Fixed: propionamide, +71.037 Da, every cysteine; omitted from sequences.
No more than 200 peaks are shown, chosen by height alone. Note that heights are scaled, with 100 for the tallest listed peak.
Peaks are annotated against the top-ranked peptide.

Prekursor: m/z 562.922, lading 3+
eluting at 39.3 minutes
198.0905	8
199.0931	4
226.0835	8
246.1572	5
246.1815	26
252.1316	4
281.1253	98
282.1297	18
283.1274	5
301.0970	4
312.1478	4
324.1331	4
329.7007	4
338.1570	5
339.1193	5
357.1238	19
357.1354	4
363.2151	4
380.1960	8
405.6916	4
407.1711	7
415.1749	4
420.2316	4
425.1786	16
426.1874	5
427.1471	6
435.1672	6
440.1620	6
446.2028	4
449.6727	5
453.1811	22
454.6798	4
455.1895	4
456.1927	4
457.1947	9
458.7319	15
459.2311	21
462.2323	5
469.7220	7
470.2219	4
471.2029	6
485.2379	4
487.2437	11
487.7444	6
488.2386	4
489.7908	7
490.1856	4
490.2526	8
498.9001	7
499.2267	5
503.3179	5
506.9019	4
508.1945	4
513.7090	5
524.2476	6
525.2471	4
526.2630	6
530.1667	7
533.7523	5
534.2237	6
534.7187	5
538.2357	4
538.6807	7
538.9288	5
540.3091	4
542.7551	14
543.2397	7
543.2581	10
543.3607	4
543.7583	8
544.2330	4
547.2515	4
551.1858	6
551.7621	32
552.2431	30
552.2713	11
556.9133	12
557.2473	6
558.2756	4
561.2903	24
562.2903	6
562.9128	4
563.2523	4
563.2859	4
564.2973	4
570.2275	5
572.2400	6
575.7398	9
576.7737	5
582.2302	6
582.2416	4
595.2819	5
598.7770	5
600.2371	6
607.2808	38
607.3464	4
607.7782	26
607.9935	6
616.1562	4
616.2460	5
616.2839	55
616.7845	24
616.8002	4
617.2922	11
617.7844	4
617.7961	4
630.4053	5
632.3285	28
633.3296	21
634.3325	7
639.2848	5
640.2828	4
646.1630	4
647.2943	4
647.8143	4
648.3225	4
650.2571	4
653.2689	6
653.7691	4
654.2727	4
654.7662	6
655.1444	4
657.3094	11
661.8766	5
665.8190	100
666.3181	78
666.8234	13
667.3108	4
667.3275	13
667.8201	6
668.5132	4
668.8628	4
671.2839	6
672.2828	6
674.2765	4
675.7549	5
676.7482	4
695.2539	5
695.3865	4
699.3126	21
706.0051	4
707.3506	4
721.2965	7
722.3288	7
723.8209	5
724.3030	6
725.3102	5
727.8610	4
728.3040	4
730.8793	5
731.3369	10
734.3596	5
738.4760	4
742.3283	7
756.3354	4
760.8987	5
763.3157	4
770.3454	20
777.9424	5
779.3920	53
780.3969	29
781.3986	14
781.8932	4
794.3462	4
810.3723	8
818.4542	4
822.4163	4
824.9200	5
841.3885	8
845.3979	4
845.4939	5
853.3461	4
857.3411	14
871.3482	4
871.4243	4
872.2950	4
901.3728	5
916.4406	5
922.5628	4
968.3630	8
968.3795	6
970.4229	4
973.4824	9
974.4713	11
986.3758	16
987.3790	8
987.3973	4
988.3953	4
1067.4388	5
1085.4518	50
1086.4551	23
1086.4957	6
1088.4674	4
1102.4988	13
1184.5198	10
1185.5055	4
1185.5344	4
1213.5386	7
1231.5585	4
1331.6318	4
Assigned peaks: y2 +VK at 246.1815; y4 +ED at 490.2526; y5 +A at 561.2903; y6 +A at 632.3285; y7 +F at 779.3920; y8 +H at 916.4406; y8(2+) at 458.7319; y9 +G at 973.4824; y9(2+) at 487.2437; y10(2+) +E at 551.7621; y11 +E at 1231.5585; y11(2+) at 616.2839; y12(2+) +V at 665.8190; y13(2+) +M at 731.3369; b3 +GN[Ammonia-loss]A at 226.0835; b4 +M at 357.1238; b9(2+) at 454.6798; b14(2+) at 721.2965; y10-H2O(2+) at 542.7551; y11-H2O at 1213.5386; y11-H2O(2+) at 607.2808; y12-NH3(2+) at 657.3094; y13-H2O(2+) at 722.3288; b4-H2O at 339.1193; b13-H2O(2+) at 654.7662; a3 at 198.0905; precursor-H2O(3+) at 556.9133; internal EGH at 324.1331; internal EGHF at 471.2029; y9(2+)+i at 487.7444; y10-H2O(2+)+i at 543.2581; y10-H2O(2+)+2i at 543.7583; precursor-H2O(3+)+i at 557.2473; y5+i at 562.2903; y11-H2O(2+)+i at 607.7782; y11(2+)+i at 616.7845; y6+i at 633.3296; y6+2i at 634.3325; y12(2+)+i at 666.3181; y12(2+)+2i at 666.8234; y12(2+)+3i at 667.3275; y7+i at 780.3969; y7+2i at 781.3986
Possible identities:
- GN[Ammonia-loss]AMVEEGHFAAEDVK | 0.70

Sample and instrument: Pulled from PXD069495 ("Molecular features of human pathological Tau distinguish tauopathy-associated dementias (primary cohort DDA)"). Source species: Homo sapiens. Conditions of this sample: material: cerebral cortex; clinical group: Alzheimer disease; extract: sarkosyl-insoluble fraction. The proteins underwent trypsin digestion. Spectra from timsTOF Pro.